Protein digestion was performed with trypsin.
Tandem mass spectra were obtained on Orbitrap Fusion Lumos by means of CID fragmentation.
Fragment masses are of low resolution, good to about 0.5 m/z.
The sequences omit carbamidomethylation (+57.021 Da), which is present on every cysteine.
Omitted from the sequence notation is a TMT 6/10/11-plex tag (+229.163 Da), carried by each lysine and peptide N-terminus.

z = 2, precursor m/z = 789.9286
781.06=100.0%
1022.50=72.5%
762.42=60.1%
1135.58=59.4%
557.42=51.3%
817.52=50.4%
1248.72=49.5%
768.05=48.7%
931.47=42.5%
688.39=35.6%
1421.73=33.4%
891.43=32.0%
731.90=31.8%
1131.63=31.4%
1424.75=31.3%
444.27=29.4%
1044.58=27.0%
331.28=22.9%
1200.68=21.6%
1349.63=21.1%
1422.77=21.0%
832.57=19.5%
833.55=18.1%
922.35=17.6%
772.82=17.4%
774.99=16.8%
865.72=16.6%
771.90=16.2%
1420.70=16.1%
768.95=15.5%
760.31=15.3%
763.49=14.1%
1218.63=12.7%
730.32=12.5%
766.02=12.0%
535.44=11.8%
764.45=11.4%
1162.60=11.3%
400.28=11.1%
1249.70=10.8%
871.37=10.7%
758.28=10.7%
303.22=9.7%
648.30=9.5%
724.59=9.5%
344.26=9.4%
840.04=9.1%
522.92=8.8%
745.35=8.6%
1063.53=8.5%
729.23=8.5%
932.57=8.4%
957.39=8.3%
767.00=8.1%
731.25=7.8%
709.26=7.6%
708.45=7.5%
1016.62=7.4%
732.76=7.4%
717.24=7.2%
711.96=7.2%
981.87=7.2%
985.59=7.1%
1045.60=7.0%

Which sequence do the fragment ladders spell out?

Precursor neutral mass is 1577.843 Da (m/z 789.9286, charge state 2+).

y ladder from the C-terminus, baseline water + proton = 19.018:
y 648.30: +629.28 = a gap (residues unknown)
y 762.42: +114.12 = N
y 891.43: +129.01 = E
y 1022.50: +131.07 = M
y 1135.58: +113.08 = L/I
y 1248.72: +113.14 = L/I
From the end of the y ladder to the whole peptide (MH+): 330.13 = T with the terminal +229.16

b series | from N-terminus | start H+ (1.007):
b1 331.28: +330.27 = T with the terminal +229.16
b2 444.27: +112.99 = L/I
b3 557.42: +113.15 = L/I
b4 688.39: +130.97 = M
b5 817.52: +129.13 = E
b6 931.47: +113.95 = N
b7 1044.58: +113.11 = L/I
b8 1131.63: +87.05 = S
b9 1218.63: +87.00 = S
MH+ - H2O - last b ion: 342.21 = a gap (could be R + W, in either order)

From these steps alone: TLLMENLSS[342.21]. Leu and Ile weigh the same, so both are written L.

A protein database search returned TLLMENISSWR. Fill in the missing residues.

The gap of 342.21 is WR, calculated 342.180.
Total: 1577.844 Da calculated, 1577.843 Da from the precursor.

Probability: 99%
Peak identities:
  648.30 y5
  762.42 y6
  891.43 y7
  1022.50 y8
  1135.58 y9
  1248.72 y10
  331.28 b1
  444.27 b2
  557.42 b3
  688.39 b4
  817.52 b5
  931.47 b6
  1044.58 b7
  1131.63 b8
  1218.63 b9
  344.26 y2-NH3
  745.35 y6-NH3
  1200.68 b9-H2O
  303.22 a1
  1016.62 a7
  781.06 precursor-H2O++
  763.49 y6 isotope
  932.57 b6 isotope
  1045.60 b7 isotope
  1249.70 y10 isotope